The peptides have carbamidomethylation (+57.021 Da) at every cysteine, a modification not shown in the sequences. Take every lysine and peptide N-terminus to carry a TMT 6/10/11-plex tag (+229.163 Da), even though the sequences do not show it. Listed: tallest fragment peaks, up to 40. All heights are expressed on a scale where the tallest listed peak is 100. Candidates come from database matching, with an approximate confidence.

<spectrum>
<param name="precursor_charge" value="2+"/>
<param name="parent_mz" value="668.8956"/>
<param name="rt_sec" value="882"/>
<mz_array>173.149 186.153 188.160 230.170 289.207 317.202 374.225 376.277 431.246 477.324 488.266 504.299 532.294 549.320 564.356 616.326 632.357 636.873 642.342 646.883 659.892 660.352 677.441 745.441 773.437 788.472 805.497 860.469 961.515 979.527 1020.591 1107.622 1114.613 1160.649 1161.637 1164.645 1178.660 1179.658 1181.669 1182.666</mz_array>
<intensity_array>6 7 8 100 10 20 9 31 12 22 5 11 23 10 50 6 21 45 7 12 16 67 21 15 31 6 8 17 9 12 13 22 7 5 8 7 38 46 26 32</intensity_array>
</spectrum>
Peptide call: SGGTQISTK
Match probability: 99%
Other contenders: n/a
Chemical formula: C51[13C]8H103N13[15N]2O19
Calculated mass: 1335.7764 Da
Intensity explained: 63%
Backbone bonds with an ion: 8 of 8
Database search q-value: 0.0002
Protein match: FAT atypical cadherin 1 (Fat1, A0A8I6AQL3)
Location: 3725-3733
Precursor neutral mass: 1335.777 Da
Fragment annotation: {"230.17": "cleaved tag", "289.21": "a1", "317.20": "b1", "374.23": "b2", "376.28": "y1", "431.25": "b3", "477.32": "y2", "504.30": "a4", "532.29": "b4", "564.36": "y3", "632.36": "a5", "642.34": "b5-H2O", "659.89": "p-H2O²⁺", "660.35": "b5", "677.44": "y4", "745.44": "a6", "773.44": "b6", "788.47": "y5-NH3", "805.50": "y5", "860.47": "b7", "961.52": "b8", "1020.59": "y8"}

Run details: The sample was taken from Rattus norvegicus. Sample conditions: material: whole brain. Digestion: trypsin. Acquired on Orbitrap Fusion with HCD.